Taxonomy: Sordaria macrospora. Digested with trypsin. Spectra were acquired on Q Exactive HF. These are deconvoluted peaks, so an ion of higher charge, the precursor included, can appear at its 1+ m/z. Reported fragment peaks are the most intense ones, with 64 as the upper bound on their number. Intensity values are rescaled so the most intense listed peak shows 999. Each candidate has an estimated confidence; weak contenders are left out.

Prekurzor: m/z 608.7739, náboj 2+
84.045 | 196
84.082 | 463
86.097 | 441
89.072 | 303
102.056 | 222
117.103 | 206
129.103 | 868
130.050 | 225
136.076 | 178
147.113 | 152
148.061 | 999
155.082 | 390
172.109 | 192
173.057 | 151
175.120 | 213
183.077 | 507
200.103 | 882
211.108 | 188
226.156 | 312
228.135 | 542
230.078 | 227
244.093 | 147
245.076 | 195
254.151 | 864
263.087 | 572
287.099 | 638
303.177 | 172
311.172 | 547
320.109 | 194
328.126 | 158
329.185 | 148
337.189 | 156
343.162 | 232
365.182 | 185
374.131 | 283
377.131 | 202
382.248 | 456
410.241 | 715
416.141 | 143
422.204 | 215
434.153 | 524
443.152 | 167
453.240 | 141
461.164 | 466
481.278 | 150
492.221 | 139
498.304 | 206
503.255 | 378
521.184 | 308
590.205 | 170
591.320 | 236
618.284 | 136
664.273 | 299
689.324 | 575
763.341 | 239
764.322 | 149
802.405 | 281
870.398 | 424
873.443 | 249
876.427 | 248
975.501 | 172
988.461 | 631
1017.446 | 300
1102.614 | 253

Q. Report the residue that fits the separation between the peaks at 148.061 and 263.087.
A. Taking the difference yields 115.026, in agreement with aspartate (D), residue mass 115.027.

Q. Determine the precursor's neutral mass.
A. It comes to 1215.533 Da, via (m/z − 1.00728) × 2.

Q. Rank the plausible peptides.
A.
* AQPGVGVSSGGGDE (0.99)

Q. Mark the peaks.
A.
84.045	imm. E-H2O
102.056	imm. E
130.050	y1-H2O
148.061	y1
172.109	a2
183.077	b2-NH3
200.103	b2
230.078	int. GGD
245.076	y2-H2O
254.151	int. PGV
263.087	y2
287.099	int. GGGD
311.172	int. PGVG
320.109	y3
377.131	y4
410.241	int. PGVGV
416.141	y5-H2O
434.153	y5
521.184	y6
590.205	y7-H2O
591.320	b7-H2O
1017.446	y12

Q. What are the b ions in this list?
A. b2.